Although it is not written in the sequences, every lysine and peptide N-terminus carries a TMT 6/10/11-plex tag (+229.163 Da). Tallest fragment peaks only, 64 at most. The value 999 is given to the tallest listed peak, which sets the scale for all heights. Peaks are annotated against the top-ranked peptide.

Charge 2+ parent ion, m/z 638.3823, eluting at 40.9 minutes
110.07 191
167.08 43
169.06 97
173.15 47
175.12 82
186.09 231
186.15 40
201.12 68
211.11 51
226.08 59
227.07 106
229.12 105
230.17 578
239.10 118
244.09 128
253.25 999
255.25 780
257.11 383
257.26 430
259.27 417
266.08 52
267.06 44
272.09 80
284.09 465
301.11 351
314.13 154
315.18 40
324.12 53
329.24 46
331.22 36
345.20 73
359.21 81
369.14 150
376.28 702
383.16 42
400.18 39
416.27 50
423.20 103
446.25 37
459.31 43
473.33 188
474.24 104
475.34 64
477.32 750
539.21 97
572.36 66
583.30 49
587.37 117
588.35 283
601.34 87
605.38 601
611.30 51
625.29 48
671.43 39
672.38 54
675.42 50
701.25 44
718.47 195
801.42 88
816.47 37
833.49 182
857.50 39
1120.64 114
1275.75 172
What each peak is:
  376.28 y1 +K
  475.34 y2 +V
  675.42 y4 +AE
  359.21 b1 +E
  601.34 b3 +LE
  672.38 b4 +A
  801.42 b5 +E
  331.22 a1
  1275.75 p
  230.17 whole tag
Match: ELEAEVK
Conf.: 0.90
Next best: nothing close
Formula: C51[13C]8H100N10[15N]2O18
Bonds covered: 5 of 6
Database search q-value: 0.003
Protein's organism: Pisum sativum
Neutral mass: 1274.750 Da
Order not shown by the fragments: L2-E3

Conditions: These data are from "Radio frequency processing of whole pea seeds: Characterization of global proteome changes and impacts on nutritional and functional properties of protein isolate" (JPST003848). organism=Lathyrus oleraceus subsp. oleraceus. Proteolysis: trypsin. Analysis was carried out on Q Exactive.